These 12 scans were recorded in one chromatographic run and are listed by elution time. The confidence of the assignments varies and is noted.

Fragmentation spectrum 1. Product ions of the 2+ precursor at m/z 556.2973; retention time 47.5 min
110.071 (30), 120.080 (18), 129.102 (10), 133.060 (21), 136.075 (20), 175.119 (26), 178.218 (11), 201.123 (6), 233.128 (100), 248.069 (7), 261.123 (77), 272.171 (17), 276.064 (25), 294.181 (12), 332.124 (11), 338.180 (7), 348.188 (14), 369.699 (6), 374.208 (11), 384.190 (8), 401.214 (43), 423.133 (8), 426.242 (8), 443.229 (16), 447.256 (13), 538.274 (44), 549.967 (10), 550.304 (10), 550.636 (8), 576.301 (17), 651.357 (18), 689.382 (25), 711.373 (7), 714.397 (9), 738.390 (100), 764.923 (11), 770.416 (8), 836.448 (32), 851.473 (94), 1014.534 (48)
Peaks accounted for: 175.119: y1 +R, 401.214: y3 +PE, 538.274: y4 +H, 651.357: y5 +I, 738.390: y6 +S, 369.699: y6++, 851.473: y7 +I, 426.242: y7++, 1014.534: y8 +Y, 261.123: b2 +PY, 374.208: b3 +I, 384.190: y3-NH3, 443.229: b4-H2O, 233.128: a2, 201.123: internal IS, 338.180: internal SIH, 110.071: H immonium, 136.075: Y immonium
Shortlist:
1. PYISIHPER, secure
Chemical formula: C51H78N14O14
Bond coverage: 7 of 8
Observed mass: 1110.580 Da
Specificity: one end was not made by the enzyme

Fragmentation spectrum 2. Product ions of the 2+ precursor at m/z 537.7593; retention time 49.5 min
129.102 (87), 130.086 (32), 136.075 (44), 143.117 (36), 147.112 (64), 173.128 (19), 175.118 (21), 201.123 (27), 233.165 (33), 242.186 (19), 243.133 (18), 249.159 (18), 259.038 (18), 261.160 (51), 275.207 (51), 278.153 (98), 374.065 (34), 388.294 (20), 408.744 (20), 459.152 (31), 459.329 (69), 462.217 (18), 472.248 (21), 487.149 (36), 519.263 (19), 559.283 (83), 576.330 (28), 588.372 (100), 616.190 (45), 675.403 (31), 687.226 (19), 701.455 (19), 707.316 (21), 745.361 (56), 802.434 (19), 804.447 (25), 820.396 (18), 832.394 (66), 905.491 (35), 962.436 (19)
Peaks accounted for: 147.112: y1 +K, 275.207: y2 +K, 388.294: y3 +L, 459.329: y4 +A, 588.372: y5 +E, 701.455: y6 +L, 408.744: y7++ +D, 259.038: b2 +C(pyrocam)D, 374.065: b3 +D, 487.149: b4 +L, 616.190: b5 +E, 687.226: b6 +A, 129.102: y1-H2O, 130.086: y1-NH3, 459.152: a4
Shortlist:
1. C(pyrocam)DDLEALKK, favoured
Observed mass: 1073.504 Da

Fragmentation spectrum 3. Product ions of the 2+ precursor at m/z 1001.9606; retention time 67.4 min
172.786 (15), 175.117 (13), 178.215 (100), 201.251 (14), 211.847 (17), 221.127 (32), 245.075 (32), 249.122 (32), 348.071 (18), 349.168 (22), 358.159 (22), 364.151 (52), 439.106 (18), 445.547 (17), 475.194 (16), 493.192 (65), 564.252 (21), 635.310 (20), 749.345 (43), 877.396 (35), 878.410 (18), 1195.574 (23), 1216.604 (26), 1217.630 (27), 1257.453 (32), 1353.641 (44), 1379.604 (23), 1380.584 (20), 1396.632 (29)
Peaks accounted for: 349.168: y3 +SDK, 564.252: y5 +SQ, 635.310: y6 +A, 749.345: y8 +GG, 1396.632: y14, 877.396: y17++ +DEI, 249.122: b2 +TF, 364.151: b3 +D, 493.192: b4 +E, 1379.604: y14-NH3, 221.127: a2, 245.075: internal DE, 358.159: internal DEI
Shortlist:
1. TFDEIASGFRQ(deam)GGASQSDK at M+1, uncertain
2. TFDEIASGFRQGGASQ(deam)SDK at M+1, outside chance
Observed mass: 2001.907 Da (M+1 peak)

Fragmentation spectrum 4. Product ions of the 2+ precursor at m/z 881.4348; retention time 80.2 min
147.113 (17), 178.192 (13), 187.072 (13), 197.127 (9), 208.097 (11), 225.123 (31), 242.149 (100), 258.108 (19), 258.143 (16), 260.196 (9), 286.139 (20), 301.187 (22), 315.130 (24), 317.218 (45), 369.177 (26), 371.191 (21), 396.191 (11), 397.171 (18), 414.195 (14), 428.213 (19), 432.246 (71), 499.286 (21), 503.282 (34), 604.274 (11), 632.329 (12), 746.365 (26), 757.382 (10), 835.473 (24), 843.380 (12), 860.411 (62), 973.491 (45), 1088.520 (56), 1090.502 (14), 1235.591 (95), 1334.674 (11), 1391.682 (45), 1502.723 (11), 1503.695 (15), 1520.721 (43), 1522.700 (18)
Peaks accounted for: 147.113: y1 +K, 260.196: y2 +I, 317.218: y3 +G, 432.246: y4 +N(deam), 503.282: y5 +A, 632.329: y6 +E, 746.365: y7 +N, 860.411: y8 +N, 973.491: y9 +I, 1088.520: y10 +D, 1235.591: y11 +F, 1334.674: y12 +V, 1391.682: y13 +G, 1520.721: y14 +E, 242.149: b2 +IQ, 371.191: b3 +E, 428.213: b4 +G, 843.380: y8-NH3, 1502.723: y14-H2O, 1503.695: y14-NH3, 225.123: b2-NH3, 187.072: internal EG, 258.108: internal QE, 286.139: internal EGV, 315.130: internal QEG, 414.195: internal QEGV
Shortlist:
1. IQEGVFDINNEAN(deam)GIK, secure
Chemical formula: C76H120N20O28
Bond coverage: 14 of 15
Observed mass: 1760.855 Da

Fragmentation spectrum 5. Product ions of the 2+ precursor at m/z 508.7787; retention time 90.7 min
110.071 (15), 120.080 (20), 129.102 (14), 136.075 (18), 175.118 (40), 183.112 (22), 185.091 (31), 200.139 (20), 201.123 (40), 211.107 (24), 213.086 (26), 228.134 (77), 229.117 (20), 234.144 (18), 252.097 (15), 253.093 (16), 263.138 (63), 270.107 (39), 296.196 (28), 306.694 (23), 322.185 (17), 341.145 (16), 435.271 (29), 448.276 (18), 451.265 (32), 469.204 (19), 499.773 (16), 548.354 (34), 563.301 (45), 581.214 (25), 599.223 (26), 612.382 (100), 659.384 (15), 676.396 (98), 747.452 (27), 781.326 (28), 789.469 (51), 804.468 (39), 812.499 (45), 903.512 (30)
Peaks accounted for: 175.118: y1 +R, 548.354: y4 +FLI, 747.452: y6 +AQ, 804.468: y7 +G, 451.265: y8++ +P, 213.086: b2 +DP, 270.107: b3 +G, 341.145: b4 +A, 469.204: b5 +Q, 659.384: y5-NH3, 252.097: b3-H2O, 185.091: a2, 499.773: precursor-H2O++, 120.080: F immonium
Shortlist:
1. DPGAQFLIR, secure
Chemical formula: C46H73N13O13
Bond coverage: 6 of 8
Observed mass: 1015.543 Da
Specificity: one end was not made by the enzyme

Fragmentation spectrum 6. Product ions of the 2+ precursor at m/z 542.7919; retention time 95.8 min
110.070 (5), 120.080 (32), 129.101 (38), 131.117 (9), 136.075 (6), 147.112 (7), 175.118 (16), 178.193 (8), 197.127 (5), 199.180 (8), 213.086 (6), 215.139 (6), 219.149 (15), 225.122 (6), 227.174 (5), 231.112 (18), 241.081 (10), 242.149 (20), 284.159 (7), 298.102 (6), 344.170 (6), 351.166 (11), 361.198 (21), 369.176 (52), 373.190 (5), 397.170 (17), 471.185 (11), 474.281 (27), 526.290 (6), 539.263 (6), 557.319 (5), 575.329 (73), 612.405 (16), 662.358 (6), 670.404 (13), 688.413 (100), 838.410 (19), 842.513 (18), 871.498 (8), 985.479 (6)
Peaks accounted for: 175.118: y1 +R, 361.198: y2 +W, 474.281: y3 +L, 575.329: y4 +T, 688.413: y5 +L, 241.081: b2 +(pyro)-EE, 298.102: b3 +G, 397.170: b4 +V, 344.170: y2-NH3, 557.319: y4-H2O, 670.404: y5-H2O, 213.086: a2, 369.176: a4, 197.127: internal LT-H2O, 215.139: internal LT
Shortlist:
1. (pyro)-EEGVLTLWR, favoured
Observed mass: 1083.569 Da

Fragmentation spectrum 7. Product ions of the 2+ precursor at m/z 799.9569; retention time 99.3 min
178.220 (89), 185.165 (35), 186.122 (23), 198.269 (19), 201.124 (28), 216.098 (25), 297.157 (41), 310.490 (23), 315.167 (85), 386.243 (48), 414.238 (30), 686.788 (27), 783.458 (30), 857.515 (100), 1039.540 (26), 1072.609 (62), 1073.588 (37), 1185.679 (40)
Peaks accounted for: 857.515: y8, 1072.609: y10 +SQ, 1185.679: y11 +L, 201.124: b2 +VT, 315.167: b3 +N, 414.238: b4 +V, 297.157: b3-H2O, 386.243: a4, 216.098: internal TN
Shortlist:
1. VTNVLSQPLTQATVK, probable
Chemical formula: C70H123N19O23
Bond coverage: 5 of 14
Observed mass: 1597.899 Da
Specificity: one end was not made by the enzyme

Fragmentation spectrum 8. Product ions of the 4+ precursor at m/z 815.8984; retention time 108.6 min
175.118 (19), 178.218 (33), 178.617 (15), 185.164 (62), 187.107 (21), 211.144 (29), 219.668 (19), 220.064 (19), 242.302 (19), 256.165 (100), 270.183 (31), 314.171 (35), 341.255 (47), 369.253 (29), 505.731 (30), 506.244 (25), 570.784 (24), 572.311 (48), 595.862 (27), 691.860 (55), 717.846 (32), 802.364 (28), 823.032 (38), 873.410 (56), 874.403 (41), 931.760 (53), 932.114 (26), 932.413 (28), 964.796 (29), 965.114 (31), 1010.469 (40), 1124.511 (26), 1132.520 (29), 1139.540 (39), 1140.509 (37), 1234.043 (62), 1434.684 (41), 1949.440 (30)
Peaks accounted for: 175.118: y1 +R, 572.311: y5, 802.364: y7 +DD, 873.410: y8 +A, 1010.469: y9 +H, 505.731: y9++, 1434.684: y13, 717.846: y13++, 1132.520: y21++, 931.760: y26+++, 964.796: y27+++ +V, 256.165: b3 +VGV, 369.253: b4 +I, 341.255: a4, 270.183: internal GVI, 314.171: internal VDV
Shortlist:
1. VGVIVDVLSDTASNHN(deam)GFPVVEHADDTQPAR, favoured
2. VGVIVDVLSDTASN(deam)HNGFPVVEHADDTQPAR, outside chance
The doubt is over which residue is modified.
Observed mass: 3259.564 Da

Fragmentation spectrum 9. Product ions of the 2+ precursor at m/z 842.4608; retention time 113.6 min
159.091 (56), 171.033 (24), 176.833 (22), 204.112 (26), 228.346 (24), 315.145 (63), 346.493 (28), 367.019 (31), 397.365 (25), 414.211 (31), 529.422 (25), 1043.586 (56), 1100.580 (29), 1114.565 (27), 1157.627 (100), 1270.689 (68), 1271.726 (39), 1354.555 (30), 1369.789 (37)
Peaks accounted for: 1043.586: y11, 1157.627: y13 +GG, 1270.689: y14 +L, 1369.789: y15 +V, 315.145: b2 +WQ, 414.211: b3 +V, 159.091: W immonium
Shortlist:
1. WQVLGGPVSGLSIGTGR, probable
Chemical formula: C75H122N22O22
Bond coverage: 4 of 16
Observed mass: 1682.907 Da
Specificity: one end was not made by the enzyme

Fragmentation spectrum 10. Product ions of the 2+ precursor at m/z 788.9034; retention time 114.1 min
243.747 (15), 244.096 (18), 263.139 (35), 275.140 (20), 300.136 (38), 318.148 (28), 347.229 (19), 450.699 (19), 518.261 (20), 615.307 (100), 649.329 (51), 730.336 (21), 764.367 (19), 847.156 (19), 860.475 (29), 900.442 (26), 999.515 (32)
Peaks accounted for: 518.261: y6, 615.307: y7 +P, 730.336: y8 +D, 900.442: y10 +GI, 999.515: y11 +V, 318.148: b3 +MSV, 300.136: b3-H2O
Shortlist:
1. MSVFIVGIDPN(deam)GAAGK, favoured
Observed mass: 1575.792 Da

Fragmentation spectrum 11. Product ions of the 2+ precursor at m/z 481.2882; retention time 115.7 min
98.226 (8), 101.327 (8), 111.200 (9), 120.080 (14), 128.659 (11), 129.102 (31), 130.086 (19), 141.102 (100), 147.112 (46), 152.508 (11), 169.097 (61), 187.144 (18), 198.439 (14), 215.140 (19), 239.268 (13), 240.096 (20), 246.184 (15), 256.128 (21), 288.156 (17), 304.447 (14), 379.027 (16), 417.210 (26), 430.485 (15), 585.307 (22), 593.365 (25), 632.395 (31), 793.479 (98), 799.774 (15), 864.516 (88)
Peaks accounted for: 147.112: y1 +K, 246.184: y2 +V, 593.365: y5 +SFL, 793.479: y7 +SL, 864.516: y8 +A, 169.097: b2 +PA, 256.128: b3 +S, 129.102: y1-H2O, 130.086: y1-NH3, 585.307: b6-H2O, 141.102: a2, 288.156: internal SLS, 120.080: F immonium
Shortlist:
1. PASLSFLVK, secure
Chemical formula: C46H76N10O12
Bond coverage: 6 of 8
Observed mass: 960.562 Da
Specificity: one end was not made by the enzyme

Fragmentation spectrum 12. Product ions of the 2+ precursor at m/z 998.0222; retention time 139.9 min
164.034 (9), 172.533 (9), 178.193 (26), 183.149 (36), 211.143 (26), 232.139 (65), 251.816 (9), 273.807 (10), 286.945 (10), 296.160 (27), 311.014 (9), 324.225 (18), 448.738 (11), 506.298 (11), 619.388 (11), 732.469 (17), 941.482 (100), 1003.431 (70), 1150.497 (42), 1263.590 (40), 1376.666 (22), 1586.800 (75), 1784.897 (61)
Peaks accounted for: 232.139: y2 +GR, 1003.431: y9, 1150.497: y10 +F, 1263.590: y11 +L, 1376.666: y12 +L, 1586.800: y14 +PL, 1784.897: y16 +PT, 941.482: y17++ +P, 211.143: b2 +LP, 506.298: b5 +PTP, 619.388: b6 +L, 732.469: b7 +L, 183.149: a2, 296.160: internal PPT, 324.225: internal PLL
Shortlist:
1. LPPTPLLLFPEEEATN(deam)GR, secure
Chemical formula: C91H143N21O29
Bond coverage: 9 of 17
Observed mass: 1994.030 Da

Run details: Source species: Homo sapiens. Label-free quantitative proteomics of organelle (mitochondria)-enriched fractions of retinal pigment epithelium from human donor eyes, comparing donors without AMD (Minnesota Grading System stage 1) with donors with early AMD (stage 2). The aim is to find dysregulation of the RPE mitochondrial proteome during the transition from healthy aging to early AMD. Conditions of this sample: material: retinal pigment epithelium, organelle-enriched fraction; clinical group: no AMD (Minnesota Grading System stage 1). The digestion used trypsin. MS used: Orbitrap Fusion Lumos.